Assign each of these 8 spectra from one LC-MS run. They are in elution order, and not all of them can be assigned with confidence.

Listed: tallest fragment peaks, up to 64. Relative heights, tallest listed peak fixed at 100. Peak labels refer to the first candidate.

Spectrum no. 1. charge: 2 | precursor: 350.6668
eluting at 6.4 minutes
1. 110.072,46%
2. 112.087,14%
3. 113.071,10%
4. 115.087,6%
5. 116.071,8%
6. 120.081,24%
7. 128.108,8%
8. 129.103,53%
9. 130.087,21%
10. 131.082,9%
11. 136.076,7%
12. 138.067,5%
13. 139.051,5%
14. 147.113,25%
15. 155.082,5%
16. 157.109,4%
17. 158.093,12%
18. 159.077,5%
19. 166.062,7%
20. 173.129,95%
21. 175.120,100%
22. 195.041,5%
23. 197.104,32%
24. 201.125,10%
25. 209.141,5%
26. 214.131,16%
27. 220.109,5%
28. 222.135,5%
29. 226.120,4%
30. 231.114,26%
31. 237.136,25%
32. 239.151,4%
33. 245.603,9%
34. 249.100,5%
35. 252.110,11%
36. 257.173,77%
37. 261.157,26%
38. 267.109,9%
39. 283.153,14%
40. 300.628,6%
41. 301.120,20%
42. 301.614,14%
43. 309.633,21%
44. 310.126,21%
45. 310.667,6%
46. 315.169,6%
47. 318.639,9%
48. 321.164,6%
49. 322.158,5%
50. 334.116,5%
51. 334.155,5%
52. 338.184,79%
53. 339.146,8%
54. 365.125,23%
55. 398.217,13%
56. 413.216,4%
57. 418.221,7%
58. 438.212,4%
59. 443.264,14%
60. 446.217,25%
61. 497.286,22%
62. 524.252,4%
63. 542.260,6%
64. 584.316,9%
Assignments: none
Top candidate: none found

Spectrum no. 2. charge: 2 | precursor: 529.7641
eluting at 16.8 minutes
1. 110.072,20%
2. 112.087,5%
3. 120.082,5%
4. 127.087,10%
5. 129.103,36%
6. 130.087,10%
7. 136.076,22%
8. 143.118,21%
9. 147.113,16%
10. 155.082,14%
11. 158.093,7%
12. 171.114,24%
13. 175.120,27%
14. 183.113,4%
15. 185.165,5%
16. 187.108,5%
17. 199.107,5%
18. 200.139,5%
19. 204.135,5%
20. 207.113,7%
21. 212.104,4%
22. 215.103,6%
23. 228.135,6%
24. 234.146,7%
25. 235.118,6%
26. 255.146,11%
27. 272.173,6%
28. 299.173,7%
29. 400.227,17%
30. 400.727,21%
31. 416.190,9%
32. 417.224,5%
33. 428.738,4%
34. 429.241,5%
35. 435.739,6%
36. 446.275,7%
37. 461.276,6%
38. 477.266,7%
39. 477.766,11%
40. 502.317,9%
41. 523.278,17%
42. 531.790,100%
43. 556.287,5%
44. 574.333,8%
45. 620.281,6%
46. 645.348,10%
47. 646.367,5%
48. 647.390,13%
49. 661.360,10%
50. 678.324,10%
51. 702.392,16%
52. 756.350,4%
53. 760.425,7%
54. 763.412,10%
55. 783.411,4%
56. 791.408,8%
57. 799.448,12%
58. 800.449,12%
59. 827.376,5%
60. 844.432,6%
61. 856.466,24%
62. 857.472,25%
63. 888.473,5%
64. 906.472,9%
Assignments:
112.087 imm(R-17)
158.093 y1-17
175.120 y1
187.108 a2
215.103 b2
417.224 y4
756.350 b7
844.432 y8
Top candidate: VDAQDINGAR
Probability: 60%

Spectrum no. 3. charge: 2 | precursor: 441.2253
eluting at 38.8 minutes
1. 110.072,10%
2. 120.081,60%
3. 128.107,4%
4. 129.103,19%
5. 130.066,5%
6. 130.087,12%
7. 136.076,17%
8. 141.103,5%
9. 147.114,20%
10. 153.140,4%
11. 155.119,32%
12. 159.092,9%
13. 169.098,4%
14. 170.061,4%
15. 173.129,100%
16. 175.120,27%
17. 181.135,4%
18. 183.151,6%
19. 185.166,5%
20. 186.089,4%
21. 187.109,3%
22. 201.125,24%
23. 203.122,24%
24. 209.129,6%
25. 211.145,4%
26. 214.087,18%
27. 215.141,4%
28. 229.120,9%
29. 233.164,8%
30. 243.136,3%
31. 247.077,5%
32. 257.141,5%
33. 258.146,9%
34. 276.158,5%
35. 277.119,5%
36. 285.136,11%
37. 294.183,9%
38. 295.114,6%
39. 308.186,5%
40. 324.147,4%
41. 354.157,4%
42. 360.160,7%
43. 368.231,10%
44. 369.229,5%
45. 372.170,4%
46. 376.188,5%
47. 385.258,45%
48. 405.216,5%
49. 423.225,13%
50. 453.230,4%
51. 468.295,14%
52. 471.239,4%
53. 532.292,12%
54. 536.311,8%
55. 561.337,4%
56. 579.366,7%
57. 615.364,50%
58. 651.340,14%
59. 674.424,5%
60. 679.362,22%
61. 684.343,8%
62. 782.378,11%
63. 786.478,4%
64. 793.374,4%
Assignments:
120.081 imm(F)
129.103 y1-18
130.087 y1-17
147.114 y1
203.122 a2
258.146 y2-18
276.158 y2
360.160 MDL internal
376.188 DLF internal
405.216 y3-18
423.225 y3
536.311 y4
651.340 y5
782.378 y6
Top candidate: VMDLFEK
Probability: 98%
Modified residues: none; Formula: C40H64N8O12S

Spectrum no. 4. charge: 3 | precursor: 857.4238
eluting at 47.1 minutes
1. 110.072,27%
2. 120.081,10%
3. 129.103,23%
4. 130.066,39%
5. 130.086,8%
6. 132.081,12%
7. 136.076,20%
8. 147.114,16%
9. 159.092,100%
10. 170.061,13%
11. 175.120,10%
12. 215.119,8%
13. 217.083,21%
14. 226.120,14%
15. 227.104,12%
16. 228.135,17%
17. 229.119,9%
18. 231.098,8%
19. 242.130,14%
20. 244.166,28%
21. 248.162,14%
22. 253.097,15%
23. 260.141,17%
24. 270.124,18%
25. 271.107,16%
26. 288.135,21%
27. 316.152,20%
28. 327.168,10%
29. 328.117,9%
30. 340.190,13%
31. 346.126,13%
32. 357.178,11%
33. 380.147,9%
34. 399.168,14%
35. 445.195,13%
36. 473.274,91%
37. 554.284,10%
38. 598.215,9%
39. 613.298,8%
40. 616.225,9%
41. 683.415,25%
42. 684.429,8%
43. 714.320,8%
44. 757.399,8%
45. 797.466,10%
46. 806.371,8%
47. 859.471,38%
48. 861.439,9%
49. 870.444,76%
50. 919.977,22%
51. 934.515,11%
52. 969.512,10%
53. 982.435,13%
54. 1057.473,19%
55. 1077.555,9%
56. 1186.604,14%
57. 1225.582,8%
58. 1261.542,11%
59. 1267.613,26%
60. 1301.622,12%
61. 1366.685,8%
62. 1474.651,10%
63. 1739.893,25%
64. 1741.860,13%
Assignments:
110.072 imm(H)
129.103 y1-18
130.086 y1-17
147.114 y1
159.092 imm(W)
217.083 ES internal
226.120 PQ internal
227.104 PE internal
228.135 y4-18^2
229.119 EV internal
231.098 TE internal
248.162 y2
260.141 a2
270.124 b2-18
288.135 b2
316.152 SEV internal
327.168 PQT internal
328.117 ESE-18 internal
340.190 PEL internal
346.126 ESE internal
399.168 b3-18
445.195 ESEV internal
473.274 y4
554.284 PELVD internal
683.415 y6
714.320 b6-18
757.399 y13^2
797.466 y7
861.439 y15-18^2
870.444 y15^2
919.977 y16^2
934.515 y8
969.512 y17^2
1057.473 b9
1077.555 y19^2
1186.604 y10
1301.622 y11
1739.893 y15
Top candidate: WTESEVVPELVDHDHNPLPQTK
Probability: 99%
Modified residues: none; Formula: C114H172N30O38

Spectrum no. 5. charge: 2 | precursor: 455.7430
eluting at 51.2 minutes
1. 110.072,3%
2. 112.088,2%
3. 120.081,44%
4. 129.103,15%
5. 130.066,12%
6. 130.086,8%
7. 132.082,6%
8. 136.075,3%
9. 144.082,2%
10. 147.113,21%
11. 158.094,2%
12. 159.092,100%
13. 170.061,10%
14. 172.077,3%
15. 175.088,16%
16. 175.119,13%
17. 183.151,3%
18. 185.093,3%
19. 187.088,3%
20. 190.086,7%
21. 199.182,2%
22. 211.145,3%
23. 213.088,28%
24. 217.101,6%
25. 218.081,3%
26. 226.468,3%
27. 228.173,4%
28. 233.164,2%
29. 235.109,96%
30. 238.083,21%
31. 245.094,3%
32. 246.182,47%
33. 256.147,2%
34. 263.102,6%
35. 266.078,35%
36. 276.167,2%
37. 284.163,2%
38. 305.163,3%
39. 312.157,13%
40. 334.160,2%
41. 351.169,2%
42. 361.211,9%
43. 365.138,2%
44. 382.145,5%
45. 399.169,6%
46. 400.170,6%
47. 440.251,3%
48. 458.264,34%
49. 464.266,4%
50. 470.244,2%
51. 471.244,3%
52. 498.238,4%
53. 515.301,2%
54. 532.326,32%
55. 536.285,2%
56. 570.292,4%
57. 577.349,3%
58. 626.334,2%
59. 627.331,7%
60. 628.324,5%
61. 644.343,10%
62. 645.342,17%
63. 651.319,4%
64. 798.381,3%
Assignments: none
Top candidate: unknown

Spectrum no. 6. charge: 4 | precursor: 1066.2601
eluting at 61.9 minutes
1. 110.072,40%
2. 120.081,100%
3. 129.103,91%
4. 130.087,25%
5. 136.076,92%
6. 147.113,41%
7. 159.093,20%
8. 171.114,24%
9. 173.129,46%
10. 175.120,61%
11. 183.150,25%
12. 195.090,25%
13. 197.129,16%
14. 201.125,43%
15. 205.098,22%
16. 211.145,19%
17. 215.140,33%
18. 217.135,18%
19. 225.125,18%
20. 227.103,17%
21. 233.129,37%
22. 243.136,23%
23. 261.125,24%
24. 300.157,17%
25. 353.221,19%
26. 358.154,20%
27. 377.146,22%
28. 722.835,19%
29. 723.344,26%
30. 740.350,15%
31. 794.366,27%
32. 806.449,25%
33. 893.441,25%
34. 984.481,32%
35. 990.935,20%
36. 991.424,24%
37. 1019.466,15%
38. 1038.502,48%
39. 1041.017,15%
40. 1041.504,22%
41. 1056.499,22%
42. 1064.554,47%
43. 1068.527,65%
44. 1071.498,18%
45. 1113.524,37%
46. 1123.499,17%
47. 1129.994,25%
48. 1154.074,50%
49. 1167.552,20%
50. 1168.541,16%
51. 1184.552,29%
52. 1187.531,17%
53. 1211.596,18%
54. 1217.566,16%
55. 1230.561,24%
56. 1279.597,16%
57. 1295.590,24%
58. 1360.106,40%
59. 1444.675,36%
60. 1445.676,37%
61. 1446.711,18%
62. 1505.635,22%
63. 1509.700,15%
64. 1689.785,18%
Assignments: none
Top candidate: unassigned

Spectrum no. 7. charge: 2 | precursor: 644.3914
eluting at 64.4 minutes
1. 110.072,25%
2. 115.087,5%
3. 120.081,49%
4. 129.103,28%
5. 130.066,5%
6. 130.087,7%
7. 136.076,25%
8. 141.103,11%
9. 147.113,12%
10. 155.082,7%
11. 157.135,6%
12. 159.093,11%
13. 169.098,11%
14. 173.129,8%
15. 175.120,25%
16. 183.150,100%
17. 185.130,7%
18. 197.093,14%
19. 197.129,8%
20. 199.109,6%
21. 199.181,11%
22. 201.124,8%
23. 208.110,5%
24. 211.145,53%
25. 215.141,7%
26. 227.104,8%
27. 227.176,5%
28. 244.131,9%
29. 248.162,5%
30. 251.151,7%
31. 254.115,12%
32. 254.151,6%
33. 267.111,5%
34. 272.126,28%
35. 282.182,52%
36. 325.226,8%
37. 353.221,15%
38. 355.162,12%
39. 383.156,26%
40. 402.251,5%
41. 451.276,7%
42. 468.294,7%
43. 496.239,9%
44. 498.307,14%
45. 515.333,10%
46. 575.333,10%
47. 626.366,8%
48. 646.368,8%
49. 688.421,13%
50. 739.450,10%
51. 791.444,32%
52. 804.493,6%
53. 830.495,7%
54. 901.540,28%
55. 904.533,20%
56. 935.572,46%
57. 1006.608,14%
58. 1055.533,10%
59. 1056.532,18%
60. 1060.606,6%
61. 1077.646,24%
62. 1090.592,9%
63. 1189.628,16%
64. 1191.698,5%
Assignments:
136.076 imm(Y)
175.120 y1
183.150 a2
211.145 b2
282.182 b3
402.251 y4
498.307 y5-17
515.333 y5
1006.608 y9
1077.646 y10
Top candidate: PLAVYTKLGIGR
Probability: 60%

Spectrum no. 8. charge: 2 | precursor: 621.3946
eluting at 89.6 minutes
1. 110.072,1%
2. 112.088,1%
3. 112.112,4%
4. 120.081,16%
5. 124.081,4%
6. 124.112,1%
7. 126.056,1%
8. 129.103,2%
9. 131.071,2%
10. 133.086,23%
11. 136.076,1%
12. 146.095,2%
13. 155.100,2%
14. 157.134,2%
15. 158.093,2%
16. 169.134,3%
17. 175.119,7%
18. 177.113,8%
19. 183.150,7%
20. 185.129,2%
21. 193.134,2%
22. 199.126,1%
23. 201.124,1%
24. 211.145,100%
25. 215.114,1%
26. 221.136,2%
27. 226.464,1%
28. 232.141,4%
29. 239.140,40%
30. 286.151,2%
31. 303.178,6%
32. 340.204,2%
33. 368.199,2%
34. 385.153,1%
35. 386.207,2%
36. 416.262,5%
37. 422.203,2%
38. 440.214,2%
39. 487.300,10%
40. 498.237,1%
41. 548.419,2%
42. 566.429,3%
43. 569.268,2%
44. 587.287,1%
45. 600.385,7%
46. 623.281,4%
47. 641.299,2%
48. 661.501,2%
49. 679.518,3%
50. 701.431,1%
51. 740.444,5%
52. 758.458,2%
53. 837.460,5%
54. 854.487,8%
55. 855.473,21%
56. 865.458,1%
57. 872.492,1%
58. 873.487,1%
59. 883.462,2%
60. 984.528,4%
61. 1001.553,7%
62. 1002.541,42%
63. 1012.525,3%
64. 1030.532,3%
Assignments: none
Top candidate: no peptide assigned

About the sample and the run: Digested with trypsin. Ions fragmented via HCD.